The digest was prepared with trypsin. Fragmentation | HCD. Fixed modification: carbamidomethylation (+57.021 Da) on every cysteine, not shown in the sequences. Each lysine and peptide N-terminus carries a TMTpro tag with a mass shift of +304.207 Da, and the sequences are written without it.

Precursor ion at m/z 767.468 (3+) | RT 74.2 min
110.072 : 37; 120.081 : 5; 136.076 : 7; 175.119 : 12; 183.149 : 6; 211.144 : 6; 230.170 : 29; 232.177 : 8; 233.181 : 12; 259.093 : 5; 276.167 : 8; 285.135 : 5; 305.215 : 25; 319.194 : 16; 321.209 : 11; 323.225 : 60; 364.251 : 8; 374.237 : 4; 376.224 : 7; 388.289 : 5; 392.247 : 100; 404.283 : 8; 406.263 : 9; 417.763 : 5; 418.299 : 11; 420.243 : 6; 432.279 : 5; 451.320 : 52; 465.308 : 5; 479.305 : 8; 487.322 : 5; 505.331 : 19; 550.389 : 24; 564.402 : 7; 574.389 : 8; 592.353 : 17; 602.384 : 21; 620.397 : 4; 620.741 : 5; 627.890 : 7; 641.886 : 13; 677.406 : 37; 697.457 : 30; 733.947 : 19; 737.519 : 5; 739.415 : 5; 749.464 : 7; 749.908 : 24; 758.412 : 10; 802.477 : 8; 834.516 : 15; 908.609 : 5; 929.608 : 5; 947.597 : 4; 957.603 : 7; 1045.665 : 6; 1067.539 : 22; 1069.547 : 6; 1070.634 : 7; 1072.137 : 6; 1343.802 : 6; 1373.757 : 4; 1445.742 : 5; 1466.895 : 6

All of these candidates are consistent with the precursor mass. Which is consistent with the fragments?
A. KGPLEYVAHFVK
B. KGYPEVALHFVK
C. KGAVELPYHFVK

B
Matched b and y fragment ions: 9 for A, 16 for B and 9 for C.

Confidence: very strong
Labelled peaks:
y1	451.32
y2	550.39
y3	697.46
y4	834.52
y4²⁺	417.76
y5	947.60
y9	1343.80
b1	737.52
b3	957.60
b3²⁺	479.31
b5²⁺	592.35
b6²⁺	641.89
b7²⁺	677.41
b8	1466.90
b8²⁺	733.95
b9²⁺	802.48
a3	929.61
imm. H	110.07
imm. F	120.08
imm. Y	136.08
intact tag	305.22